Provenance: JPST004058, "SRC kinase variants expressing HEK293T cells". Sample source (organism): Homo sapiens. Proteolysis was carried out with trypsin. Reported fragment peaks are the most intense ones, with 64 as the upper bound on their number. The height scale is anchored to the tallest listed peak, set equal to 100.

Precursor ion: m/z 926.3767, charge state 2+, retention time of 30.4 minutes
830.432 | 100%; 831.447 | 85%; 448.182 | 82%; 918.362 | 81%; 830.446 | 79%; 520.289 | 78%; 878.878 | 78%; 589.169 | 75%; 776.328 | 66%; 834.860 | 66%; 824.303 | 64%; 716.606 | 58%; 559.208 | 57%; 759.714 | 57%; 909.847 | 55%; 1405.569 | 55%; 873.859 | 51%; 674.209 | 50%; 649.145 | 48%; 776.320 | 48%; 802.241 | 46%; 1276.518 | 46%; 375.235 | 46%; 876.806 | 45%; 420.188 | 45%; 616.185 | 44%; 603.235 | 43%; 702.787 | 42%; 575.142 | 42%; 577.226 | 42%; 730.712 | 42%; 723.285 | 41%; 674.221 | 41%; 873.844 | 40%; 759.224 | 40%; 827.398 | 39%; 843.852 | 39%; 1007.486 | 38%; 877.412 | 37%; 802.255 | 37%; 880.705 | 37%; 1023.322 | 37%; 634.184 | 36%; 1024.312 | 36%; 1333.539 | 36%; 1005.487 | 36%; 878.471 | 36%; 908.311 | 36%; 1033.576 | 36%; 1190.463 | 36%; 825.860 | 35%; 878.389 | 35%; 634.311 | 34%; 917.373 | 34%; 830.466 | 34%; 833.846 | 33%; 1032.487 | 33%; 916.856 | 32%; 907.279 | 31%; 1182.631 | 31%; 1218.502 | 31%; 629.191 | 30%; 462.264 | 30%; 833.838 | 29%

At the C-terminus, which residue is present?
Arginine, R.

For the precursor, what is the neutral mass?
Neutral mass = 2 × (m/z − 1.00728) = 1850.739 Da.

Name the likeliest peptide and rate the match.
#1 ADNFEY[Phospho]SDPVDGSISR (0.98)

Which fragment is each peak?
375.235 (y3), 462.264 (y4), 634.311 (y6), 830.432 (y8), 1032.487 (y10), 702.787 (y12++), 776.320 (y13++), 448.182 (b4), 577.226 (b5), 907.279 (b7), 559.208 (b5-H2O), 802.241 (b6-H2O), 420.188 (a4), 917.373 (prec-H2O++), 634.184 (internal NFEY[Phospho])

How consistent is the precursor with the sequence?
With a calculated m/z of 926.3753, the error comes to +1.5 ppm.

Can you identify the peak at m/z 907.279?
At m/z 907.279 the ion is b7, which denotes the first 7 residues (ADNFEYS), charge 1+.

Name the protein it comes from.
Phosphoglucomutase-1 (PGM1, P36871), residues 471 to 486.

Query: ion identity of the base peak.
m/z 830.432 is due to y8, that is, the last 8 residues (PVDGSISR), charge 1+.